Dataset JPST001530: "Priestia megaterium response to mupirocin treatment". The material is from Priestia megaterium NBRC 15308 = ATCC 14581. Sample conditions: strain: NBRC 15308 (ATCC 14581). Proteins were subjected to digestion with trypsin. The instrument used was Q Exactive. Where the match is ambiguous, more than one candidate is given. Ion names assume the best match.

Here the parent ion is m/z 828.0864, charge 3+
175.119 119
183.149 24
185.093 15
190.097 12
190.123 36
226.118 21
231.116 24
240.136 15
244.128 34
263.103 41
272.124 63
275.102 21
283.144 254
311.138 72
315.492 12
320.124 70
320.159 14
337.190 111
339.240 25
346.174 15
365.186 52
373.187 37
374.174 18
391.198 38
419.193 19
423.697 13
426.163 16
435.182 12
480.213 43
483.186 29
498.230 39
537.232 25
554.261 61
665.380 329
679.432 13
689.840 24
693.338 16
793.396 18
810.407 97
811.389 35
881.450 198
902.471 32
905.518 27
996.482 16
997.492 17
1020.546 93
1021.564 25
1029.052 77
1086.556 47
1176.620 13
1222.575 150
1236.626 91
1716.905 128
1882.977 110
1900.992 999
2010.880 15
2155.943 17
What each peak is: 175.119 [y1], 665.380 [y5], 881.450 [y7], 996.482 [y8], 1222.575 [y10], 689.840 [y11++], 1716.905 [y14], 902.471 [y15++], 1900.992 [y16], 1029.052 [y18++], 1086.556 [y19++], 311.138 [b2], 426.163 [b3], 483.186 [b4], 554.261 [y9-H2O++], 1882.977 [y16-H2O], 283.144 [a2], 185.093 [internal PS], 231.116 [internal MV], 263.103 [internal FD], 272.124 [internal DGV], 320.124 [internal FDG], 339.240 [internal PIK], 419.193 [internal FDGV], 498.230 [internal RPED], 997.492 [y8 isotope]
Possible sequences:
1. YFDGVPSPIKRPEDTDMVIFR, 99%
Modified residues: none; Intensity explained: 75%; Backbone bonds with an ion: 12 of 20; Order not fixed by the main ion series: Y1-F2, P8-K10, P12-E13, T15-D16, M17-F20